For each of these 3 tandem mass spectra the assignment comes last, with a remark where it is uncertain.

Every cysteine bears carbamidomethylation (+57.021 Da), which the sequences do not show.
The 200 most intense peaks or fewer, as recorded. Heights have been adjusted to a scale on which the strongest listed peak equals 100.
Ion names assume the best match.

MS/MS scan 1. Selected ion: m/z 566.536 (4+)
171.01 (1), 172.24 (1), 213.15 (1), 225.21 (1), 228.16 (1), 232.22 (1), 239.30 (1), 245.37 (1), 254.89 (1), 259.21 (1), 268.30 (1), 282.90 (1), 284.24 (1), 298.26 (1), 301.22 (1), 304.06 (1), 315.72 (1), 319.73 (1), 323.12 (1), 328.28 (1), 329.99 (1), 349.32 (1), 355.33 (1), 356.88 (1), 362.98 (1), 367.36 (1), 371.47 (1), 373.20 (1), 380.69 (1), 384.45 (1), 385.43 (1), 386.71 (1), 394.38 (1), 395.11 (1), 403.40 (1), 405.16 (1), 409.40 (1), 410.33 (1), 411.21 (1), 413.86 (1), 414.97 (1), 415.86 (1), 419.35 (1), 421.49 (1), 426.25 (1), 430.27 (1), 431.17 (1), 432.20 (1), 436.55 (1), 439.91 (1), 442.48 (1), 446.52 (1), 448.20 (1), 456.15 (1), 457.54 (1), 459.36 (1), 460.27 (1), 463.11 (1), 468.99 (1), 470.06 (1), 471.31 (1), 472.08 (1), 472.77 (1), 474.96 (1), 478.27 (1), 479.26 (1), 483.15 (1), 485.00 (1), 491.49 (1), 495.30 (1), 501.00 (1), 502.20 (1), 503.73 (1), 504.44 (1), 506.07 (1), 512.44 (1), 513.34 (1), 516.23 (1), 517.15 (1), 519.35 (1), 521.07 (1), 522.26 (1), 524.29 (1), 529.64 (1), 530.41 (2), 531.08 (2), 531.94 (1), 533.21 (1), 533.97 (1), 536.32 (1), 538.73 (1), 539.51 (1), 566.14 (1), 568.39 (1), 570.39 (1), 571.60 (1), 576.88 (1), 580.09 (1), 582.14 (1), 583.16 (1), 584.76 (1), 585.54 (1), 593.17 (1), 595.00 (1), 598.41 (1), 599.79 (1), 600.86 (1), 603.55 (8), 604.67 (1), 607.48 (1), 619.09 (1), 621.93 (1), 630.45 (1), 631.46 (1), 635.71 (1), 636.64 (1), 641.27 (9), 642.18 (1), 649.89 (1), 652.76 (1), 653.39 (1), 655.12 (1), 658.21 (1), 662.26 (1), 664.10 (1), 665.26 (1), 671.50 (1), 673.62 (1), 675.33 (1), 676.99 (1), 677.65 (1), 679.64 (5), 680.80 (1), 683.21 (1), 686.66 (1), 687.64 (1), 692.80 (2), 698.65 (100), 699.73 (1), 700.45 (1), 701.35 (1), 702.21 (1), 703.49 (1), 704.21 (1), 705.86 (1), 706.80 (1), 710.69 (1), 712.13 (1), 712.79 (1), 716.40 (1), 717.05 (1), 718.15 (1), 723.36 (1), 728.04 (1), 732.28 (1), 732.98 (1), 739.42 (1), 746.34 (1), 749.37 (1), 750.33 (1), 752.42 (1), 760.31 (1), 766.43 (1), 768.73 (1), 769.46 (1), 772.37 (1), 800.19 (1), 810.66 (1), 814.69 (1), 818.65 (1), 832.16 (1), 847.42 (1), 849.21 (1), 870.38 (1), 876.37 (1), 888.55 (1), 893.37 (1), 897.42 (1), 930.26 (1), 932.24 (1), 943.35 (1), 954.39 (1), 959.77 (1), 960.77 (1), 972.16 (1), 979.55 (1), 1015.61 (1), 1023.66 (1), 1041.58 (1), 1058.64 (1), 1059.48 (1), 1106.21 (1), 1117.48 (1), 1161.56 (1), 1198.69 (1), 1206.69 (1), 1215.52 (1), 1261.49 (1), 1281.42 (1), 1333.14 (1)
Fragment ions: 698.65 y17(3+); 641.27 y15(3+); 679.64 y16(3+)
Best candidate: GLGDIM[Oxidation]NNKVFYQHPNLMR - favoured or GLGDIMNNKVFYQHPNLM[Oxidation]R - outside chance

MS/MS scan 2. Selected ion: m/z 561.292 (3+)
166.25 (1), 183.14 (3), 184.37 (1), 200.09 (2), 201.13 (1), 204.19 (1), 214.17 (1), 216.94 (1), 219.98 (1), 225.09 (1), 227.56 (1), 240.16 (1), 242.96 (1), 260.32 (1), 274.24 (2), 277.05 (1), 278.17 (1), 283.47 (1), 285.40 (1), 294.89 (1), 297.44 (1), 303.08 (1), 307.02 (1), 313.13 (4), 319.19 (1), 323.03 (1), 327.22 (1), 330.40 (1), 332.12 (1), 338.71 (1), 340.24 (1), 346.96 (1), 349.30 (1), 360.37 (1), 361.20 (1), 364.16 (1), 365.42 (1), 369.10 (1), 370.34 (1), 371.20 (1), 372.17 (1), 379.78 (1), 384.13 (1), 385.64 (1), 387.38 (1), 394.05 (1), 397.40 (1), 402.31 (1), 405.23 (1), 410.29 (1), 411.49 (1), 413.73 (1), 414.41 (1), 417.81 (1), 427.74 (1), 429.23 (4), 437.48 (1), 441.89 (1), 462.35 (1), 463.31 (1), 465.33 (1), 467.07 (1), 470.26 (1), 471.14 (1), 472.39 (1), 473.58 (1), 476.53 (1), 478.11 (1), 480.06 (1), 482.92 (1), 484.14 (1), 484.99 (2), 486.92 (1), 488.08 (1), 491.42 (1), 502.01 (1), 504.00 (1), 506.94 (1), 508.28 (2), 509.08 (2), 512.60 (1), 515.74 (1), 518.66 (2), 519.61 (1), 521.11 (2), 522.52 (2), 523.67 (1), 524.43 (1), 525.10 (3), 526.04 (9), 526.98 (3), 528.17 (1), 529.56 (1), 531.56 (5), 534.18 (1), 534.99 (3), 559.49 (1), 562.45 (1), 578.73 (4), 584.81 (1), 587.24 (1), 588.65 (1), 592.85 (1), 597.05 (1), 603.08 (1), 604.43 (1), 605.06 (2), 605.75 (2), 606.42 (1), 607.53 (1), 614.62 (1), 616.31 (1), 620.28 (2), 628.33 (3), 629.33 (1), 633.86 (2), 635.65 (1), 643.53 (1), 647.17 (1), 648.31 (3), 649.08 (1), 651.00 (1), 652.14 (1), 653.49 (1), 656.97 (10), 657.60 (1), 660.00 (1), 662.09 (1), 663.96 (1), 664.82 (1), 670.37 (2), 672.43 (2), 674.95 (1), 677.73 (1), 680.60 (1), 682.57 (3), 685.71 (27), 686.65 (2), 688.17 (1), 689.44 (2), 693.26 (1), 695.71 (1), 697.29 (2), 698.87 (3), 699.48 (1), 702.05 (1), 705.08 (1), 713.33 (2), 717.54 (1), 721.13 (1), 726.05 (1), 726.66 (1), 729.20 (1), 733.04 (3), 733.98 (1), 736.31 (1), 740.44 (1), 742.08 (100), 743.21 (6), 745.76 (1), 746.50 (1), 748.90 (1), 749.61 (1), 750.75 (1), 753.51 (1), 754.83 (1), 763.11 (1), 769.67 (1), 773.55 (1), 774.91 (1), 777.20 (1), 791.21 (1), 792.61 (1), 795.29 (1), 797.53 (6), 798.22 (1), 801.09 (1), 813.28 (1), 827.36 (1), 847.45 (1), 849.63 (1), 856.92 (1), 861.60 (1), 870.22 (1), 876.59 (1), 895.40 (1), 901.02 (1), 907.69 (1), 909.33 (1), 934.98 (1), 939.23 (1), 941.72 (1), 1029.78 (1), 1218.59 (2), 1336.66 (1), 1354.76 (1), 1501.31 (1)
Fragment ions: 578.73 y11(2+); 628.33 a5; 648.31 b12(2+); 200.09 b3(2+)
Best candidate: DWPQESPVGVEALVR - outside chance

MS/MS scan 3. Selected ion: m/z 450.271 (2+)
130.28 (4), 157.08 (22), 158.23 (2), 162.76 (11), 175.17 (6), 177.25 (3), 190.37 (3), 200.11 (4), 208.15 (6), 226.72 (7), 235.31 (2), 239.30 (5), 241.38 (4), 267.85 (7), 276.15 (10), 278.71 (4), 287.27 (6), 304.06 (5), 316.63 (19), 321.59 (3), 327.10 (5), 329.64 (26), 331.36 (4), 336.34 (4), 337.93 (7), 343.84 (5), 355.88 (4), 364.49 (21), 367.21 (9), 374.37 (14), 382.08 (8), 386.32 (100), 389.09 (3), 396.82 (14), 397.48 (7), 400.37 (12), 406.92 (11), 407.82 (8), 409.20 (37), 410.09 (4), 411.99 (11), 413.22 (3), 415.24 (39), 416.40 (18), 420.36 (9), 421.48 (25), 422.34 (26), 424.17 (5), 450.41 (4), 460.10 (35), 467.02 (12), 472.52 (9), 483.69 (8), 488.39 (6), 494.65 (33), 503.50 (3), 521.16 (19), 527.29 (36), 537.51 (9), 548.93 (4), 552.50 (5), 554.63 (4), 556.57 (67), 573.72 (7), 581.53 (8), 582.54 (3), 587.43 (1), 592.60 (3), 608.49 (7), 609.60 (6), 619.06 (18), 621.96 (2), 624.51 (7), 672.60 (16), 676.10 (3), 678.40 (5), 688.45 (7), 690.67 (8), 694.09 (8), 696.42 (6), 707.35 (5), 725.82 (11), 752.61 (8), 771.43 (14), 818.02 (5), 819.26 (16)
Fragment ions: 527.29 b6; 157.08 b2; 672.60 y6; 276.15 y2; 624.51 b7; 175.17 y1
Best candidate: GVAVVTPTR - outside chance or RGLRNQR - outside chance

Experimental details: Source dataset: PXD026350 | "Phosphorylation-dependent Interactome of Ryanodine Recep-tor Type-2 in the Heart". The sample under study is from Mus musculus. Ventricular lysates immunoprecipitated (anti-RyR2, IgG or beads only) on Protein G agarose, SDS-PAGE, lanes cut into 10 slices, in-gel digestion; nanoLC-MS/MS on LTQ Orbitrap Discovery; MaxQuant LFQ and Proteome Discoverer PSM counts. Experimental condition: material: heart ventricle lysate. Digestion was done with trypsin. Acquired on LTQ Orbitrap Discovery with CID. Fragment masses are of low resolution, good to about 0.5 m/z.